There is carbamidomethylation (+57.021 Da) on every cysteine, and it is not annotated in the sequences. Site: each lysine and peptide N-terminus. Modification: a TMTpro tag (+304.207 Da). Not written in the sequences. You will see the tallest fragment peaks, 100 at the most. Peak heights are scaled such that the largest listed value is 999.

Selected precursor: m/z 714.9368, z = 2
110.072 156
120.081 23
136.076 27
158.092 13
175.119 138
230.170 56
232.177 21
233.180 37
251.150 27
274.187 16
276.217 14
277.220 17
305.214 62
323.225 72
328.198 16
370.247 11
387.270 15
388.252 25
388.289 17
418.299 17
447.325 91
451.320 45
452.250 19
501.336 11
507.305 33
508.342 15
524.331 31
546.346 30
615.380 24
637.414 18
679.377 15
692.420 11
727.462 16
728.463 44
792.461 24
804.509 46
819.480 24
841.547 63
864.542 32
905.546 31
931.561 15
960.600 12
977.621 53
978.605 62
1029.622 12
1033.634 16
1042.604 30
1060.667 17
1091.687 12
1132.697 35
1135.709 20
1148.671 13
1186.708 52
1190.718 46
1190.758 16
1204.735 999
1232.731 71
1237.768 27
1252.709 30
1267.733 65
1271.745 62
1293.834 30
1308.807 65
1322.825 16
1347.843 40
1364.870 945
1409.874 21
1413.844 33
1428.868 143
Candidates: {"M(+15.99)INIIHLVR": "confident, 99%"}
Chemical formula: C58[13C]7H114N16[15N]2O15S
Precursor mass error: -1.2 ppm
Cleavages seen: 8 of 8
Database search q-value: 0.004
Neutral mass: 1427.859 Da
Annotation:
110.072 H immonium
158.092 y1-NH3
175.119 y1
274.187 y2
305.214 cleaved tag
370.247 y3-NH3
387.270 y3
452.250 b1
501.336 b2-CH4SO
507.305 y4-NH3
524.331 y4
615.380 b3-CH4SO
637.414 y5
679.377 b3
728.463 b4-CH4SO
792.461 b4
841.547 b5-CH4SO
864.542 y7
905.546 b5
960.600 y8-NH3
977.621 y8
978.605 b6-CH4SO
1042.604 b6
1091.687 b7-CH4SO
1190.758 b8-CH4SO
1428.868 precursor

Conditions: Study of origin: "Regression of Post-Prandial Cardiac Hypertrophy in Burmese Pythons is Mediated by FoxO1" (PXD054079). The specimen is from Python bivittatus. The sample: material: heart ventricle tissue; mixed: pooled feeding timepoints (TMT multiplex). The proteins underwent trypsin digestion. These spectra were measured on Q Exactive HF-X. The peak lists were processed by MaxQuant, which moves fragments of known charge to their 1+ m/z.